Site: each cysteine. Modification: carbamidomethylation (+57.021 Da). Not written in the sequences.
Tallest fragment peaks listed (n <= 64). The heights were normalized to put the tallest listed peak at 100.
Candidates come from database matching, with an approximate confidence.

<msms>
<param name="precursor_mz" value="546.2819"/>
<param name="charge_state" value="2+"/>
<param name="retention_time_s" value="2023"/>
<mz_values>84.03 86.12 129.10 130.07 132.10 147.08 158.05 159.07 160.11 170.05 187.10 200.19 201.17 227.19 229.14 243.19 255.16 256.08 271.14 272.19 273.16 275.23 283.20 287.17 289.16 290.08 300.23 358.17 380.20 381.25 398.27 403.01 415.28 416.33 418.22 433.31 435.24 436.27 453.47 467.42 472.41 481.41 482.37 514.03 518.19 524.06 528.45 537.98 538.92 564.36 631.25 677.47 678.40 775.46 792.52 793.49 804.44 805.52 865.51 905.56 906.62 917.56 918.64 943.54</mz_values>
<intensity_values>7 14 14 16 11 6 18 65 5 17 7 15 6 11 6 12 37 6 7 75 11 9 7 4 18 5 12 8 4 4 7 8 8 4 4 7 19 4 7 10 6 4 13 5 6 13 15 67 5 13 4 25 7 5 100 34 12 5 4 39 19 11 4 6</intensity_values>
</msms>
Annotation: {"imm(L/I)": 86.12, "y1-H2O": 129.10, "y1-NH3": 130.07, "y1": 147.08, "a2": 272.19, "y2": 275.23, "b2": 300.23, "b3-NH3": 398.27, "b3": 415.28, "y3-NH3": 418.22, "y3": 435.24, "y3 13C": 436.27, "y7^2": 453.47, "b4": 528.45, "y4": 564.36, "y5": 677.47, "y5 13C": 678.40, "y6-NH3": 775.46, "y6": 792.52, "y6 13C": 793.49, "y7": 905.56, "y7 13C": 906.62, "a7": 917.56}
Possible peptides:
  WLDLECKK (99%)
Mods: only the fixed ones; Formula: C49H78N12O14S; Precursor error: +1.0 ppm; Explained intensity: 49%; Cleavages seen: 7 of 7; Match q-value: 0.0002; Protein match: Uncharacterized protein (TGME49_264040, S8F8E7); Position in protein: 179-186; Species: Toxoplasma gondii; Neutral mass: 1090.549 Da

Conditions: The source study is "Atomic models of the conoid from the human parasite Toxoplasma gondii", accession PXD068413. The sample was taken from Toxoplasma gondii. The proteins were cleaved with trypsin. Mass spectrometer: Orbitrap Eclipse. Fragment m/z values are accurate only to about 0.5.